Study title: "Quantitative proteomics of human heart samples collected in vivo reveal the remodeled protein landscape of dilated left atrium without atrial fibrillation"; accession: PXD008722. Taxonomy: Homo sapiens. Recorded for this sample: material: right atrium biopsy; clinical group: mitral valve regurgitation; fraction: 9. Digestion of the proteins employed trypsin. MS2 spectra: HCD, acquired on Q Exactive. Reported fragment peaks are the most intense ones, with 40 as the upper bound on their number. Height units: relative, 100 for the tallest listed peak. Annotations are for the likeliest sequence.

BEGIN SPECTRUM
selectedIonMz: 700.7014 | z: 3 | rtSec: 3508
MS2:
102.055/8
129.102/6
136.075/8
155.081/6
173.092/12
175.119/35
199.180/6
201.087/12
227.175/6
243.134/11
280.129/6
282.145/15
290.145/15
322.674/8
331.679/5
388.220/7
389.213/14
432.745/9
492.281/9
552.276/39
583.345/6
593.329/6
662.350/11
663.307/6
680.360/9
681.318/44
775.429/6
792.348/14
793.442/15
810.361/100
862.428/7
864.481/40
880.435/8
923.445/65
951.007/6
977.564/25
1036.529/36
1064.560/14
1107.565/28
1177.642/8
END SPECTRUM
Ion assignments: 175.12 [y1] | 290.15 [y2] | 389.21 [y3] | 552.28 [y4] | 681.32 [y5] | 810.36 [y6] | 923.45 [y7] | 1036.53 [y8] | 1107.57 [y9] | 201.09 [b2] | 880.44 [b9] | 1064.56 [b11] | 1177.64 [b12] | 663.31 [y5-H2O] | 792.35 [y6-H2O] | 280.13 [b3-H2O] | 862.43 [b9-H2O] | 102.06 [a1] | 173.09 [a2] | 199.18 [int LL-CO] | 227.18 [int LL] | 243.13 [int LE] | 282.15 [int PPS] | 492.28 [int PPSPL] | 583.35 [int PLTSLA] | 593.33 [int PPSPLT] | 136.08 [Y immonium]
Proposed peptides:
  EAPPSPLTSLALLEEYVDR, very high
PTMs: none | Elemental formula: C94H150N22O32 | Calculated mass: 2099.0787 Da | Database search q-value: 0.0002